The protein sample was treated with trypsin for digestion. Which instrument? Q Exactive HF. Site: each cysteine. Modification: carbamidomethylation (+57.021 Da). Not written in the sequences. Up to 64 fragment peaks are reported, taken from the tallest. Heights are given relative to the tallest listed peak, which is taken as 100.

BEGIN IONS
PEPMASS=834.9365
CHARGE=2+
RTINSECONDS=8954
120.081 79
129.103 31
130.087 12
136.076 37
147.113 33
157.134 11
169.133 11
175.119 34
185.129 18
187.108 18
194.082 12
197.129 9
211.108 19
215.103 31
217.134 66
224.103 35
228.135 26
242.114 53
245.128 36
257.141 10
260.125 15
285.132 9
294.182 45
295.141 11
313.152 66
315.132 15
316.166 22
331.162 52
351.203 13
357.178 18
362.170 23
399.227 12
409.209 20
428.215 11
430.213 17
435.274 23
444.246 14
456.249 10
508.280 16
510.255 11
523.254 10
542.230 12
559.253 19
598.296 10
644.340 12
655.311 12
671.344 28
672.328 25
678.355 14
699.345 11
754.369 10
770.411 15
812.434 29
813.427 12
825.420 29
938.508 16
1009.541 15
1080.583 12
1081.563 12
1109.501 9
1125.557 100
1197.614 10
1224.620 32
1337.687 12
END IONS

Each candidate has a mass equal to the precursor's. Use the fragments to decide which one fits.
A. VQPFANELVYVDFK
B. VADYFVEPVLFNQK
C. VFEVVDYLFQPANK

VQPFANELVYVDFK, candidate A.

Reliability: 0.99
What each peak is:
* 120.08 = F immonium
* 129.10 = y1-H2O+
* 130.09 = y1-NH3+
* 136.08 = Y immonium
* 147.11 = y1+
* 211.11 = b2-NH3+
* 228.14 = b2+
* 294.18 = y2+
* 315.13 = internal ANE
* 316.17 = internal PFA
* 357.18 = internal NEL
* 362.17 = internal VDF
* 409.21 = y3+
* 428.22 = internal ANEL
* 430.21 = internal PFAN
* 456.25 = internal NELV
* 508.28 = y4+
* 559.25 = internal PFANE
* 671.34 = y5+
* 770.41 = y6+
* 1197.61 = y10+
Apparently also in the isolation window: ASTAIVPTDITFFER (2+, m/z 834.44): y1+ 175.12, b3+ 260.13, b4+ 331.16, b5+ 444.25, y4+ 598.30, y5+ 699.35, y6+ 812.43, y9+ 1125.56